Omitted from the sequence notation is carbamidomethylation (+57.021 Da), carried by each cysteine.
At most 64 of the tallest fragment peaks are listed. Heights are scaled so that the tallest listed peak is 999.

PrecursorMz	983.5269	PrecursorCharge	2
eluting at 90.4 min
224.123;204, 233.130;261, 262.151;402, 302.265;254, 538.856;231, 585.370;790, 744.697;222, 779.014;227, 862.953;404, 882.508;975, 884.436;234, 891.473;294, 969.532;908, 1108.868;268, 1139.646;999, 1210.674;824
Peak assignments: 262.151 [y2+ +SR]; 585.370 [y5+ +PLL]; 882.508 [y8+ +PAE]; 969.532 [y9+ +S]; 1139.646 [y11+ +GL]; 1210.674 [y12+ +A]; 862.953 [y16++]; 891.473 [y17++ +G]; 884.436 [b9+]
Possible identities:
1) LAGPGCK(+72.02)AGLSPAEPLLSR	probable, 85%
PTMs: lactylation on K7; Theoretical neutral mass: 1965.0353 Da; Explained intensity: 78%; Bonds covered: 9 of 18; Organism: Homo sapiens

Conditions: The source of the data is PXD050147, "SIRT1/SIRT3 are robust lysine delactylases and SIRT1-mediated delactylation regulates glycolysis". The sample derives from Homo sapiens. HepG2 cell lysates were digested in solution with trypsin. Peptides were enriched with pan anti-Kla or pan anti-Kac antibody beads in NETN buffer, eluted with 0.1% TFA, and analysed label-free on a Q Exactive HF. Sample details: strain: HepG2; material: cells; health: hepatoblastoma; genotype: SIRT1 knockout; extract: lysine lactylation peptide enrichment (pan anti-Kla). Cleavage enzyme: trypsin. Peptides were fragmented with HCD and the spectra were recorded on Q Exactive HF.